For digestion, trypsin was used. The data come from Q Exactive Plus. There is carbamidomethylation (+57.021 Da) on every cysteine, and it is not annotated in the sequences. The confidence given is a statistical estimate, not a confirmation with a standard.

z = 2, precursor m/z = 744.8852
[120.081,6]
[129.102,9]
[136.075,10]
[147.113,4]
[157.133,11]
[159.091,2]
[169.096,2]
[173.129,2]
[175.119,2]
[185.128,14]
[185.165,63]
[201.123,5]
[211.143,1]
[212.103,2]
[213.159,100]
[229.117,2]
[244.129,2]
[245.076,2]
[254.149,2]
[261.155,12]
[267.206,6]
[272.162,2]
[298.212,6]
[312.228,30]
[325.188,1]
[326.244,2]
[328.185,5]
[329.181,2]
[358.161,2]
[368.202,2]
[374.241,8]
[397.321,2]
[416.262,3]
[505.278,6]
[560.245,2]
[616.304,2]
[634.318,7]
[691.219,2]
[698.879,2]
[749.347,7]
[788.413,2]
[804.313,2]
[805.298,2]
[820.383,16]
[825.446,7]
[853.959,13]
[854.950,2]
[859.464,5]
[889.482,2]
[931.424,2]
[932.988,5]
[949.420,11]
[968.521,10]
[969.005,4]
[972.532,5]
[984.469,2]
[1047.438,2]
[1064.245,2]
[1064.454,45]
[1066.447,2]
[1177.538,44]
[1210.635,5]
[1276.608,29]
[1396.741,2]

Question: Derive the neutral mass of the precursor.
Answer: Using (m/z − 1.00728) × 2, the mass is 1487.756 Da.

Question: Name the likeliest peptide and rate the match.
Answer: VLVLDEADEMLNK (0.99)

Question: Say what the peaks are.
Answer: 129.10 is y1-H2O; 147.11 is y1; 185.17 is a2; 201.12 is internal LD-CO; 213.16 is b2; 229.12 is internal LD; 244.13 is y2-NH3; 245.08 is internal DE; 261.16 is y2; 312.23 is b3; 326.24 is internal LVL; 328.19 is internal VLD; 358.16 is internal LDE; 374.24 is y3; 505.28 is y4; 634.32 is y5; 749.35 is y6; 820.38 is y7; 931.42 is y8-H2O; 949.42 is y8; 1064.45 is y9; 1177.54 is y10; 1276.61 is y11

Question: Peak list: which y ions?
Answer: y1, y2, y3, y4, y5, y6, y7, y8, y9, y10 and y11.

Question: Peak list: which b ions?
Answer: b2 and b3.

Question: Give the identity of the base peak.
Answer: At m/z 213.159: b2, corresponding to the first 2 residues (VL), charge 1+.

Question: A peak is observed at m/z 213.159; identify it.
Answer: Assignment for m/z 213.159: b2, i.e. the first 2 residues (VL), charge 1+.